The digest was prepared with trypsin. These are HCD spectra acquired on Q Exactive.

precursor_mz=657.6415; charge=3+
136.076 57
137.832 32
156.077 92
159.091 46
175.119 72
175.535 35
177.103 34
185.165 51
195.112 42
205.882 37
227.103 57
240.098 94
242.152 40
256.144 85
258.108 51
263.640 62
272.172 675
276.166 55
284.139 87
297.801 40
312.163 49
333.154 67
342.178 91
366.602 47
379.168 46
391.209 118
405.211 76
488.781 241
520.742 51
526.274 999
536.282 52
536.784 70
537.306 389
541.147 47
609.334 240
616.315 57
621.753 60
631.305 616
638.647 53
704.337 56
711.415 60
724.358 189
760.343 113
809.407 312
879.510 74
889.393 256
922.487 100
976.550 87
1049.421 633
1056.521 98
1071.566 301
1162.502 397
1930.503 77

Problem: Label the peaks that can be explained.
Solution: [(175.12, "y1"), (276.17, "y2"), (405.21, "y3"), (631.31, "y5"), (760.34, "y6"), (889.39, "y7"), (1049.42, "y8"), (1162.50, "y9"), (526.27, "b5"), (263.64, "b5(2+)"), (312.16, "b6(2+)"), (809.41, "b7"), (922.49, "b8"), (227.10, "internal-EP"), (256.14, "internal-PW-CO"), (284.14, "internal-PW"), (159.09, "imm(W)")]

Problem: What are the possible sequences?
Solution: RGTPNPWLC(+57.02)EEPEETR
Probability: 99%
Next best: n/a

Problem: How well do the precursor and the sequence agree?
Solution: A theoretical m/z of 657.6390 puts the error at +3.8 ppm.

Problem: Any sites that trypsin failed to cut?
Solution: Yes; the enzyme missed 1, after R1.

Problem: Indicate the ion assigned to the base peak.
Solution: The m/z 526.274 peak is b5, meaning the first 5 residues (RGTPN), charge 1+.

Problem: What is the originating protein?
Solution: Syntaxin-8 (Stx8, O88983), residues 118 to 133.